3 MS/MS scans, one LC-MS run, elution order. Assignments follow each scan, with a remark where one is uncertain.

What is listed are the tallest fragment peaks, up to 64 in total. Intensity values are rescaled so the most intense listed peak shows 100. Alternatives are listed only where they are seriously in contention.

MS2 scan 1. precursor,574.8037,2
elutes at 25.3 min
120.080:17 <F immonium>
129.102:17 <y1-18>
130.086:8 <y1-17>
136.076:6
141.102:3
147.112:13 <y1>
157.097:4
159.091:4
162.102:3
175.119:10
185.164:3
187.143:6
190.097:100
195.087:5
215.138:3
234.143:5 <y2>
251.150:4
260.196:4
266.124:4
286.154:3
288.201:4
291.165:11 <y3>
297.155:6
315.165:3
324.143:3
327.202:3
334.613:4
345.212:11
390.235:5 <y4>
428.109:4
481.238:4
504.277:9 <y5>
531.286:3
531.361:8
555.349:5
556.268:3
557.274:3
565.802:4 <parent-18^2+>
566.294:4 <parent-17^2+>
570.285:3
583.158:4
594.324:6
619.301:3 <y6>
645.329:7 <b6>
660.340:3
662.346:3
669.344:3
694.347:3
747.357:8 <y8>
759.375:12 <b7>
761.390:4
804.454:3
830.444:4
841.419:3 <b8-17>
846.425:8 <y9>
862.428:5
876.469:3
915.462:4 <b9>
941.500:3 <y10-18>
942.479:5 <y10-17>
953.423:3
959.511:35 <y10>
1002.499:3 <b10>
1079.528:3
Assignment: [Acetyl]-FIVGADNVGSK
How sure: 0.90
Could also be: none in contention

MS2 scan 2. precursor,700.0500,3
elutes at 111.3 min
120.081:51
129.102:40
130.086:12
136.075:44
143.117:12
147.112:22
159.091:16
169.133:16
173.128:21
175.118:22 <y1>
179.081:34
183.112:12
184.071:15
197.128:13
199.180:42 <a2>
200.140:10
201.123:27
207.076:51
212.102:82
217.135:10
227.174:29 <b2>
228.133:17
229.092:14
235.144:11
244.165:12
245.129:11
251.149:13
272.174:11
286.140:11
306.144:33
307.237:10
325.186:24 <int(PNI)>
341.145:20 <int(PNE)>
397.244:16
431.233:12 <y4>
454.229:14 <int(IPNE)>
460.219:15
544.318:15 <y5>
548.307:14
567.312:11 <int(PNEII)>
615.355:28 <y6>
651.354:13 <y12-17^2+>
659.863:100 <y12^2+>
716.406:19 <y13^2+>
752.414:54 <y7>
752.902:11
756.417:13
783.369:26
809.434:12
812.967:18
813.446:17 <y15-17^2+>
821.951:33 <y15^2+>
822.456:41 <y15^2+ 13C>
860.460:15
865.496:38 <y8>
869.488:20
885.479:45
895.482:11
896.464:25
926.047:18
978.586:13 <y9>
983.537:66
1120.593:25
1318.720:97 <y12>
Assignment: ILN[Deamidated]NPNIPNEIIHALQAGR
How sure: 0.40
Could also be: ILNN[Deamidated]PNIPNEIIHALQAGR [0.30]; ILNNPN[Deamidated]IPNEIIHALQAGR [0.25]
The site of the modification is ambiguous.

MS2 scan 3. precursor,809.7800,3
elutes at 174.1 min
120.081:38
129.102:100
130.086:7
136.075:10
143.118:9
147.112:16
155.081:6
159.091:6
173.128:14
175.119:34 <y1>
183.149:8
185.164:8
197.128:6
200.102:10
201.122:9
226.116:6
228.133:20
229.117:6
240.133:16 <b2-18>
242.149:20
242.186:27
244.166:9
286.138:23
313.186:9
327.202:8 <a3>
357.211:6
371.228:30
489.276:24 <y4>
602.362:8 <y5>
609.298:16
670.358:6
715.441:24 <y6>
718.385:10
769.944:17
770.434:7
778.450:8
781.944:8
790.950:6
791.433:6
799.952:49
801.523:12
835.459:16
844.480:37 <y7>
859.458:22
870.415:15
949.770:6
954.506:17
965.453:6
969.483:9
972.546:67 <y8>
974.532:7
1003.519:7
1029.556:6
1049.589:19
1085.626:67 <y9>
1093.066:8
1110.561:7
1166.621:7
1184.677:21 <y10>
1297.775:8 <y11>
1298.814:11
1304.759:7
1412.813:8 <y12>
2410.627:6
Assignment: KEPC[Carbamidomethyl]LKC[Carbamidomethyl]VDLVIQELINTVR
How sure: 0.90
Could also be: none in contention

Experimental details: The sample originates from Homo sapiens. MS/MS fragmentation: HCD.